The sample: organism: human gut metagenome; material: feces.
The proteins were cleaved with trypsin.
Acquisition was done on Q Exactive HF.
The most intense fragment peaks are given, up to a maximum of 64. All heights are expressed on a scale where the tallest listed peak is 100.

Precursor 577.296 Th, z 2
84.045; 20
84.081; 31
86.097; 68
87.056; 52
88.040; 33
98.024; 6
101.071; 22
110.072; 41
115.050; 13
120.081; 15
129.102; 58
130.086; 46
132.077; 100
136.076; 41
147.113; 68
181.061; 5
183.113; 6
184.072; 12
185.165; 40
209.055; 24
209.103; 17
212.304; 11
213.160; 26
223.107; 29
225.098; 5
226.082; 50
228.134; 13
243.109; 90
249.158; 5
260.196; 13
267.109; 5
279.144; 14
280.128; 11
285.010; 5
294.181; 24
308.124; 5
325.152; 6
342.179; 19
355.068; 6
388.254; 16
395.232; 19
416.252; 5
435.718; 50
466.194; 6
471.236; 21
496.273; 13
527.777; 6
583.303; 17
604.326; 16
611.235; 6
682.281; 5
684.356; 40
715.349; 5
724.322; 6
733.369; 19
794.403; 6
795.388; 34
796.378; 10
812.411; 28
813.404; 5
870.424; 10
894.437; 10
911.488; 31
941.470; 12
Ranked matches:
1. NQVQTSTTFK (almost certain)
PTMs: none; Share of listed intensity explained: 49%; Bond coverage: 8 of 9; Residues whose order the peaks leave open: N1-Q2
Explained peaks: 243.109 (b(2)), 147.113 (y(1)), 129.102 (y(1)-H2O), 87.056 (a(1)), 226.082 (b(2)-NH3), 130.086 (y(1)-NH3), 684.356 (y(6)), 795.388 (y(7)-NH3), 911.488 (y(8)), 84.081 (imm K-NH3), 812.411 (y(7)), 294.181 (y(2)), 101.071 (imm Q), 84.045 (imm Q-NH3), 395.232 (y(3)), 342.179 (b(3)), 583.303 (y(5)), 120.081 (imm F), 496.273 (y(4)), 894.437 (y(8)-NH3), 325.152 (b(3)-NH3), 794.403 (y(7)-H2O), 813.404 (y(7) M+1), 225.098 (b(2)-H2O)
Probably mixed in: VLAHETDGALK/2 at m/z 577.31, with 213.160 (b(2)), 260.196 (y(2)), 388.254 (y(4)), 604.326 (y(6)), 733.369 (y(7)), 870.424 (y(8)), 941.470 (y(9))